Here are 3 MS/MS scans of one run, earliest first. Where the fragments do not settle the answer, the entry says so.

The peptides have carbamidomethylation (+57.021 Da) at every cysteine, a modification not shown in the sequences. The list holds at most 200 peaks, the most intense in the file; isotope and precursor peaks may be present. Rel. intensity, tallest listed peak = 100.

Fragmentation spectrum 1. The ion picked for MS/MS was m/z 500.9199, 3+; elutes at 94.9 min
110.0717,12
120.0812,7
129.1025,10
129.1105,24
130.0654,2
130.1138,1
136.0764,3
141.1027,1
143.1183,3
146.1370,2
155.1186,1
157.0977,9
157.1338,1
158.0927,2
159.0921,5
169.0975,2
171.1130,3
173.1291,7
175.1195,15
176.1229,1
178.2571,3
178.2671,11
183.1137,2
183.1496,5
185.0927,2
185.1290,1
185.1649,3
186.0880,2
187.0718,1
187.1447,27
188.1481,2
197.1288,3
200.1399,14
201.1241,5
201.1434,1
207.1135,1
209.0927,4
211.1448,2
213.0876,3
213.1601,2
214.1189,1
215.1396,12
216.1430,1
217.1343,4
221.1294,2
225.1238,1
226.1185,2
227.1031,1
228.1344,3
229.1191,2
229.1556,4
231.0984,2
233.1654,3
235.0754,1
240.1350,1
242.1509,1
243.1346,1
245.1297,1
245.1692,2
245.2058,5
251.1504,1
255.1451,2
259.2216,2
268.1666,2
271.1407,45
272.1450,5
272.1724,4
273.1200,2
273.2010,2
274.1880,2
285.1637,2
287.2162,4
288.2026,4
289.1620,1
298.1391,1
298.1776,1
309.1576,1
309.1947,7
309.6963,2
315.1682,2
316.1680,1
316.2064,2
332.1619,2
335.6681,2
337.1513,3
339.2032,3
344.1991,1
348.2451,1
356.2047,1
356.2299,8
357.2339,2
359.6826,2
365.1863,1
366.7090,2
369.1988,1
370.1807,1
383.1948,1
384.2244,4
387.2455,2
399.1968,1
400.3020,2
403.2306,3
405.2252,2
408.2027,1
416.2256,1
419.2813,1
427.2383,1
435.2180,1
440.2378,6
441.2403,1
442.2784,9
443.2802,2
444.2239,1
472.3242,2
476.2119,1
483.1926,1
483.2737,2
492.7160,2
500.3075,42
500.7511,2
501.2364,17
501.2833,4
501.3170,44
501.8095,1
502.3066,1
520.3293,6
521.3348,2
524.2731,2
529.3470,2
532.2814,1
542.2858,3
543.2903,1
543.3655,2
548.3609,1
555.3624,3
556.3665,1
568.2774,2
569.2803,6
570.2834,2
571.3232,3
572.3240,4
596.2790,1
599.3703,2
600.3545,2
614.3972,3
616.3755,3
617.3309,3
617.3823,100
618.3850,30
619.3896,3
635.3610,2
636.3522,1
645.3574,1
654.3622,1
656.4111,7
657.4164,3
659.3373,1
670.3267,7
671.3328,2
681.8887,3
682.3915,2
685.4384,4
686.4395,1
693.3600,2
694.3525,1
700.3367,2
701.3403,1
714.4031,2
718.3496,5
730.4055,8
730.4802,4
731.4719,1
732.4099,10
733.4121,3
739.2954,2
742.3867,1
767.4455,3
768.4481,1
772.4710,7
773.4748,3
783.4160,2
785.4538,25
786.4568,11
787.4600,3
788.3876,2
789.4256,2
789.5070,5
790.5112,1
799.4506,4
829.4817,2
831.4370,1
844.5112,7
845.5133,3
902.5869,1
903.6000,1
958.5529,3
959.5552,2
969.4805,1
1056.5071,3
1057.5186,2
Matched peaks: 175.1195 is y1+, 369.1988 is y3+, 440.2378 is y4+, 569.2803 is y5+, 670.3267 is y6+, 335.6681 is y6++, 783.4160 is y7+, 969.4805 is y9+, 1056.5071 is y10+, 245.1297 is b2+, 332.1619 is b3+, 532.2814 is b5+, 718.3496 is b7+, 831.4370 is b8+, 158.0927 is y1-NH3+, 427.2383 is b4-H2O+, 700.3367 is b7-H2O+, 217.1343 is a2+, 110.0717 is imm(H), 120.0812 is imm(F), 176.1229 is y1+ 13C, 441.2403 is y4+ 13C, 570.2834 is y5+ 13C, 671.3328 is y6+ 13C, 701.3403 is b7-H2O+ 13C, 1057.5186 is y10+ 13C
Putative peptide: PFSISGELTEAGHR
Posterior probability: 0.80

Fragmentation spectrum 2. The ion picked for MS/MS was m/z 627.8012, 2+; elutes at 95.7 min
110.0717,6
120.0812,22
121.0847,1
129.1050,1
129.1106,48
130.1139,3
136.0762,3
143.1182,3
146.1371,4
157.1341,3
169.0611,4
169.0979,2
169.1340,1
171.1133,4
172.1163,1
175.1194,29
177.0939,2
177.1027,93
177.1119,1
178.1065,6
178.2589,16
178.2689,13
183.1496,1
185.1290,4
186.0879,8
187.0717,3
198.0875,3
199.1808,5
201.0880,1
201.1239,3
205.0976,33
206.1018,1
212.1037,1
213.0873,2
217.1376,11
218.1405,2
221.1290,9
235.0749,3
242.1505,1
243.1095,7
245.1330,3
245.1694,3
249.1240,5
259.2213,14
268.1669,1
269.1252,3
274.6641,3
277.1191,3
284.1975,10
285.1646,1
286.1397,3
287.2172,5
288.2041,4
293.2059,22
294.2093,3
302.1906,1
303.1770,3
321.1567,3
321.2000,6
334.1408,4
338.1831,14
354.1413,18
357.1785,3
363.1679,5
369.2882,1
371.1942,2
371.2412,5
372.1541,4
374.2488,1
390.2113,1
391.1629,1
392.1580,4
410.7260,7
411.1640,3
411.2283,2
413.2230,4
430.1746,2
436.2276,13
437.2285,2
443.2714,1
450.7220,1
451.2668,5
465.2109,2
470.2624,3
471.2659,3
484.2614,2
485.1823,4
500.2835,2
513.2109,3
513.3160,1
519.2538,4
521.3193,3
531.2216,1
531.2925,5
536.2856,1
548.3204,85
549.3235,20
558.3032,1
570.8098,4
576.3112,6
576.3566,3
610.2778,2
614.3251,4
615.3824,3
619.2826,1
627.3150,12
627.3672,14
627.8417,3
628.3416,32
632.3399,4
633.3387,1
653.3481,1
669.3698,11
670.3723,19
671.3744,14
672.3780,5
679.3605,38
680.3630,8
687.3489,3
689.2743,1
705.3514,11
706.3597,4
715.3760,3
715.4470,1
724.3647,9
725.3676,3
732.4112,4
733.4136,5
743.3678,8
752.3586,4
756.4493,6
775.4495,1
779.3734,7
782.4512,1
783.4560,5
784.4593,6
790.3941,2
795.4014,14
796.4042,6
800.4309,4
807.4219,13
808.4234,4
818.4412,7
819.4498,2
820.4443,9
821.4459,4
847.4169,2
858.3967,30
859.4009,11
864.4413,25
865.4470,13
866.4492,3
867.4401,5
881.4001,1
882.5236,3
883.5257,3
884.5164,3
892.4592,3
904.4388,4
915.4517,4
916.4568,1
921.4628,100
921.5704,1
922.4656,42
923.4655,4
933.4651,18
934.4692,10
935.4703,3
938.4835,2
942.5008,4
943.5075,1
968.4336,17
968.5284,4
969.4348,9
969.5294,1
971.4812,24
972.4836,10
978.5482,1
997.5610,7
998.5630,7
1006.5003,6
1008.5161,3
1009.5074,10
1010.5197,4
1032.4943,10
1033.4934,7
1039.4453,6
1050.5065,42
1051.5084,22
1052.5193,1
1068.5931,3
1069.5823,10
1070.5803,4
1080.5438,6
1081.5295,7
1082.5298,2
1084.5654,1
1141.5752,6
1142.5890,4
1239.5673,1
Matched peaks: 175.1194 is y1+, 338.1831 is y2+, 451.2668 is y3+, 548.3204 is y4+, 679.3605 is y5+, 807.4219 is y6+, 864.4413 is y7+, 921.4628 is y8+, 1050.5065 is y9+, 205.0976 is b2+, 334.1408 is b3+, 391.1629 is b4+, 321.1567 is y2-NH3+, 531.2925 is y4-NH3+, 790.3941 is y6-NH3+, 847.4169 is y7-NH3+, 904.4388 is y8-NH3+, 1032.4943 is y9-H2O+, 430.1746 is b5-H2O+, 689.2743 is b7-H2O+, 177.1027 is a2+, 363.1679 is a4+, 619.2826 is p-NH3++, 169.0611 is internal-EG-H2O, 186.0879 is internal-GQ, 187.0717 is internal-EG, 243.1095 is internal-GGQ, 249.1240 is internal-FE-CO, 277.1191 is internal-FE, 372.1541 is internal-EGGQ, 120.0812 is imm(F), 136.0762 is imm(Y), 121.0847 is imm(F) 13C, 178.1065 is a2+ 13C, 206.1018 is b2+ 13C, 549.3235 is y4+ 13C, 680.3630 is y5+ 13C, 808.4234 is y6+ 13C, 865.4470 is y7+ 13C, 866.4492 is y7+ 13C2, 922.4656 is y8+ 13C, 923.4655 is y8+ 13C2, 1033.4934 is y9-H2O+ 13C, 1051.5084 is y9+ 13C, 1052.5193 is y9+ 13C2
Putative peptide: GFEGGQMPIYR
Posterior probability: 0.99

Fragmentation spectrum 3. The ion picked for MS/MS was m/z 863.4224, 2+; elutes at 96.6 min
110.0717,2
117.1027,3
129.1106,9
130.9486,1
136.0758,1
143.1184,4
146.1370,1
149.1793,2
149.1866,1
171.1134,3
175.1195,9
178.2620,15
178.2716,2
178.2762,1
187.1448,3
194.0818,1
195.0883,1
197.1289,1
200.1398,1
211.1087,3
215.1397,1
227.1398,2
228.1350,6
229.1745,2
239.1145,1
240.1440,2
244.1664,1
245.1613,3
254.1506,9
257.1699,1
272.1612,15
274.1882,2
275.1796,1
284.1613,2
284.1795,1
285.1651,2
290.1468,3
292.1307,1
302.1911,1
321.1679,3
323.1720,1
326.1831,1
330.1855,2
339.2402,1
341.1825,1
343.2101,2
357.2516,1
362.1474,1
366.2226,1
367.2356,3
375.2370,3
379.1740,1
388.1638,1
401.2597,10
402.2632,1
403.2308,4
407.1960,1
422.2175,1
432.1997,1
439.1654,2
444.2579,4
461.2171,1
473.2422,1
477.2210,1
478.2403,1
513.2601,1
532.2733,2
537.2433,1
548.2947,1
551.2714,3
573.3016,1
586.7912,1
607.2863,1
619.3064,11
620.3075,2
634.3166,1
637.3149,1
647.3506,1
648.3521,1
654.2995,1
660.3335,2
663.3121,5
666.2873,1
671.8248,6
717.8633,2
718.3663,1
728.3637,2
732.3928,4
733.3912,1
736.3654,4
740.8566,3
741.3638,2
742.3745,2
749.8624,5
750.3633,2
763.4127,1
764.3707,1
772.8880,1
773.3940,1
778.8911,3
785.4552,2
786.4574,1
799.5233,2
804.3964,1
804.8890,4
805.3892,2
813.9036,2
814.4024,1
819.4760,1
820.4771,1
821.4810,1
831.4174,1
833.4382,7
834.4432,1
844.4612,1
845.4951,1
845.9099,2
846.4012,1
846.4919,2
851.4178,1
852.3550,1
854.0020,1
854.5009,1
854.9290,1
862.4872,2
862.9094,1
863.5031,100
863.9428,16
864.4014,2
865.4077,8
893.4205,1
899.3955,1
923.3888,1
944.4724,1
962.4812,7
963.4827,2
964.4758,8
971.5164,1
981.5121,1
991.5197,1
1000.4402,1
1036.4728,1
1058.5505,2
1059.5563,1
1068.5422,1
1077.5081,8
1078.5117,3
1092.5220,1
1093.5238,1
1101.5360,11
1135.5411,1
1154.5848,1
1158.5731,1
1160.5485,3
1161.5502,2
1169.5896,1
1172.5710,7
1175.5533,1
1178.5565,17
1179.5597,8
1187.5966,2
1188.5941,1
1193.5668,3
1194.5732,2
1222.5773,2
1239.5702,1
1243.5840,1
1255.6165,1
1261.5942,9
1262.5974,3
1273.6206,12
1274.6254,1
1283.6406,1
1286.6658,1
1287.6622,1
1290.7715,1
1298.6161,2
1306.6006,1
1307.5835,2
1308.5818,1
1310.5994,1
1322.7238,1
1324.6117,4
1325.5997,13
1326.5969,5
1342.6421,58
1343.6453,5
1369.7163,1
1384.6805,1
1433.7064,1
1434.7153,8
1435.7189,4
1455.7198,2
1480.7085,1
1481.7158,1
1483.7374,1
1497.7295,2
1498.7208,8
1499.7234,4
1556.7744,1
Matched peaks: 175.1195 is y1+, 785.4552 is y7+, 971.5164 is y9+, 1058.5505 is y10+, 1187.5966 is y11+, 1286.6658 is y12+, 1433.7064 is y13+, 292.1307 is b2+, 439.1654 is b3+, 1169.5896 is y11-H2O+, 862.9094 is p++, 136.0758 is imm(Y), 786.4574 is y7+ 13C, 1059.5563 is y10+ 13C, 1188.5941 is y11+ 13C, 1287.6622 is y12+ 13C, 1434.7153 is y13+ 13C, 1435.7189 is y13+ 13C2
Putative peptide: YQM[Oxidation]VESGEPADLTIR via the M+1 peak
Posterior probability: 0.45

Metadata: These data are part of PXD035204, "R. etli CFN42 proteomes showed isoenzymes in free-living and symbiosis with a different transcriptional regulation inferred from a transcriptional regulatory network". The sample analysed here came from Rhizobium etli CFN 42. Sample conditions: strain: CFN42; material: free-living cells; setting: free-living culture; time: 6 h growth; medium: minimal medium with ammonium chloride and succinate. Protein digestion was performed with trypsin. The measurements used LTQ as the mass spectrometer and HCD for fragmentation.